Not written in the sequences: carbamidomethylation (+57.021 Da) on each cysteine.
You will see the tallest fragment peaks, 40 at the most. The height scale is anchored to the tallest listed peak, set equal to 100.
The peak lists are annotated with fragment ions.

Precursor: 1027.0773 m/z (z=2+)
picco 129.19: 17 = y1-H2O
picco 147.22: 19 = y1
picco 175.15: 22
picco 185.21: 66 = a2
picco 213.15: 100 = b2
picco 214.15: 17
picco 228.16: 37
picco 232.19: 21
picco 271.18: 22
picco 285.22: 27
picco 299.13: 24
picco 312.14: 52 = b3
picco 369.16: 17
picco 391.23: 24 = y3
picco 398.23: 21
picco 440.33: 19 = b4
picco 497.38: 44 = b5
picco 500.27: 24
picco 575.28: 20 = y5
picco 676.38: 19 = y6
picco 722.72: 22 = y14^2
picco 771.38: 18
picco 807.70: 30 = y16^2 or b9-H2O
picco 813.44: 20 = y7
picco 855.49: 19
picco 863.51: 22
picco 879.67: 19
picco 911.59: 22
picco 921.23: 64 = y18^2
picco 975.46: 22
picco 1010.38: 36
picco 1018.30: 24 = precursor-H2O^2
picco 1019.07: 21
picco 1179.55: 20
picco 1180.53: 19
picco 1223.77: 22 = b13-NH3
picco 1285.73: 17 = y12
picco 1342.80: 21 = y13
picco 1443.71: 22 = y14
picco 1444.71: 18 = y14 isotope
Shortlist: {"VIVQGITGGEGTKHTALMLK": "99%"}
Modified residues: none
Theoretical neutral mass: 2052.1401 Da
Precursor error: -0.0 ppm
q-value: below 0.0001
Protein: Succinate--CoA ligase [ADP-forming] subunit alpha (sucD, A0R3M3)
Residues: 11-30
Organism: Mycolicibacterium smegmatis
Observed mass: 2052.140 Da

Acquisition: Sample from Mycolicibacterium smegmatis. Experimental condition: material: whole cells; medium: Middlebrook 7H9; time: mid-exponential phase (OD600 0.8); genotype: wild type. Digest: trypsin. Instrument for these spectra: Orbitrap Fusion. Fragment m/z values are accurate only to about 0.5.